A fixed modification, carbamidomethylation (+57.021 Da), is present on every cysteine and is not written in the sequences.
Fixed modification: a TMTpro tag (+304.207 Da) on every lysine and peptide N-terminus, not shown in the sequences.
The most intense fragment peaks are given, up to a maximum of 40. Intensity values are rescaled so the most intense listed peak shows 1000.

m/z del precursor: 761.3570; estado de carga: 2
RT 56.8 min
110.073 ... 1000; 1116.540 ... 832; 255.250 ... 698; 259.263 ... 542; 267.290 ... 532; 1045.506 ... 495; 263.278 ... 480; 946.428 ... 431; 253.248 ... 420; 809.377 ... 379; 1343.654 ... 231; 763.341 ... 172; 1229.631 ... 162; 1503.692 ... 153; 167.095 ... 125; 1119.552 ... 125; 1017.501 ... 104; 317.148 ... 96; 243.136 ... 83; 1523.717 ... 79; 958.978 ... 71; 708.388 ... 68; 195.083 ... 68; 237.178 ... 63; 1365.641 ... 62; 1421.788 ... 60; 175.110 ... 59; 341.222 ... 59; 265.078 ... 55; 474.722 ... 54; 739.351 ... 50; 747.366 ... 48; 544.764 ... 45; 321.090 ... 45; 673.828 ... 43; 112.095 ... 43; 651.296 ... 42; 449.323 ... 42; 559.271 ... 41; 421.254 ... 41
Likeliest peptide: CGETGHVAINC (confidence 95%)
Elemental formula: C55[13C]7H101N17[15N]2O21S2
Intensity explained: 44%
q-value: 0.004
Precursor neutral mass: 1520.699 Da
Termini: one end was not made by the enzyme
Residues the ladder does not order: C1-G5
Fragment annotation:
110.073 → Imm-H
421.254 → internal-HVAI
809.377 → b5
946.428 → b6
1045.506 → b7
1116.540 → b8
1229.631 → b9
1343.654 → b10

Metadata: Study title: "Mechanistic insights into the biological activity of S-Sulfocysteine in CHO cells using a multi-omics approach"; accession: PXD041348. This one is from Cricetulus griseus. Proteins were cut into peptides with trypsin. Acquisition was done on timsTOF Pro.